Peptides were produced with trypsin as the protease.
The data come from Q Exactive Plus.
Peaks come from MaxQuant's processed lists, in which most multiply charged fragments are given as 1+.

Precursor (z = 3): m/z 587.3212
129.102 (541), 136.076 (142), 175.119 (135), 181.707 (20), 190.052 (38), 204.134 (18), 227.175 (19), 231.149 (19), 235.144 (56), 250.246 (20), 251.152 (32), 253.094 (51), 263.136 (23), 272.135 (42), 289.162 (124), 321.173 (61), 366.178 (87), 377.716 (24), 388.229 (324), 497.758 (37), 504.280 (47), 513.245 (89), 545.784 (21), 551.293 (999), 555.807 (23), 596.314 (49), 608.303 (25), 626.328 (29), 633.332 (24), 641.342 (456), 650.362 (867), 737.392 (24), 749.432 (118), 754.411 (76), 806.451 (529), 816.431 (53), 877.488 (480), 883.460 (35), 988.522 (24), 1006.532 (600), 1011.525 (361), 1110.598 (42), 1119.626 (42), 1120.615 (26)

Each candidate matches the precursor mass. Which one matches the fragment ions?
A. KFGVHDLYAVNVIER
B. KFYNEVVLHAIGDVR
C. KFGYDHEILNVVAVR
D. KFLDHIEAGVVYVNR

Answer: D
Matched b and y ion counts: 3 for A, 2 for B, 2 for C and 19 for D.

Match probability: 0.99
Peak assignments: 136.076 imm. Y, 175.119 y1, 251.152 internal HI, 253.094 internal DH, 272.135 y2-17, 289.162 y2, 321.173 b5^2, 366.178 internal LDH, 377.716 b6^2, 388.229 y3, 497.758 b9-17^2, 504.280 b4, 513.245 internal FLDH, 551.293 y4, 555.807 b10^2, 633.332 y5-17, 641.342 b5, 650.362 y5, 737.392 b6-17, 749.432 y6, 806.451 y7, 816.431 y14^2, 877.488 y8, 883.460 b7, 988.522 y9-18, 1006.532 y9, 1011.525 b9, 1110.598 b10, 1119.626 y10